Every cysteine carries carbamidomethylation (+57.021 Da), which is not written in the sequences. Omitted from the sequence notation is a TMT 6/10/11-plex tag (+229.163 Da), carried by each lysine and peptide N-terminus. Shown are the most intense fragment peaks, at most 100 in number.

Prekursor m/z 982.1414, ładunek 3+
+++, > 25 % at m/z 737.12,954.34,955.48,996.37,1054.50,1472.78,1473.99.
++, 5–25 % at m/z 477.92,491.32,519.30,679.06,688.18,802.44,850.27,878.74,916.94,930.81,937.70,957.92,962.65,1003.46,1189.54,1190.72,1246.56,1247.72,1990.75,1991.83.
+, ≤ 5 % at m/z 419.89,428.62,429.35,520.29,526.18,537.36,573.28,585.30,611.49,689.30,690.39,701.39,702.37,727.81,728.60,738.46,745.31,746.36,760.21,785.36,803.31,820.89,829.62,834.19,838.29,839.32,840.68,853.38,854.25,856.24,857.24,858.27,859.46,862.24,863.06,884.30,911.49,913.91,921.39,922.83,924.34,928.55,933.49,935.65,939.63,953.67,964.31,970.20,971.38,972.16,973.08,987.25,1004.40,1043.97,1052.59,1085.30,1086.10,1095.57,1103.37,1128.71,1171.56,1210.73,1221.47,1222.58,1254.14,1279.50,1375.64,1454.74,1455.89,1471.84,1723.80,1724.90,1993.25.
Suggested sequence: ETIQGTGSWGPEPPGPGIPPAYSS[+79.9663]PR, 55%; ETIQGTGSWGPEPPGPGIPPAY[+79.9663]SSPR, 25%; ETIQGTGSWGPEPPGPGIPPAYS[+79.9663]SPR, 15%
The site of the modification is ambiguous.
Source protein: Sentrin-specific protease 3 (SENP3, Q9H4L4); Taxon: Homo sapiens; Measured neutral mass: 2943.402 Da
Fragment assignments (top candidate): 428.62 y8-H3PO4++ | 477.92 y8++ | 526.18 y4 | 573.28 b3 | 679.06 y13-H2O++ | 688.18 y13++ or y14-H3PO4++ | 701.39 b4 | 702.37 b4 isotope | 737.12 y14++ | 760.21 y6 | 785.36 b13++ | 829.62 y17-H3PO4++ | 850.27 y16++ | 853.38 b15-H2O++ | 856.24 y8-H3PO4 | 859.46 b6 | 878.74 y17++ | 939.63 b17++ | 954.34 y8 | 955.48 y8 isotope | 971.38 y18++ | 996.37 b18++ | 1003.46 b8 | 1004.40 b8 isotope | 1171.56 b9-H2O | 1189.54 b9 | 1190.72 b9 isotope | 1221.47 y11 | 1222.58 y11 isotope | 1246.56 b10 | 1247.72 b10 isotope | 1375.64 y13 | 1472.78 y14 or b12 | 1723.80 b15 | 1990.75 b18

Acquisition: This one is from Homo sapiens. Sample details: strain: HEK293T; material: cells; extract: phosphopeptide enrichment (Fe-NTA); fraction: 5. Protein digestion was performed with trypsin. Fragmentation: CID; instrument: Orbitrap Fusion Lumos. Expect fragment mass errors of up to 0.5 m/z.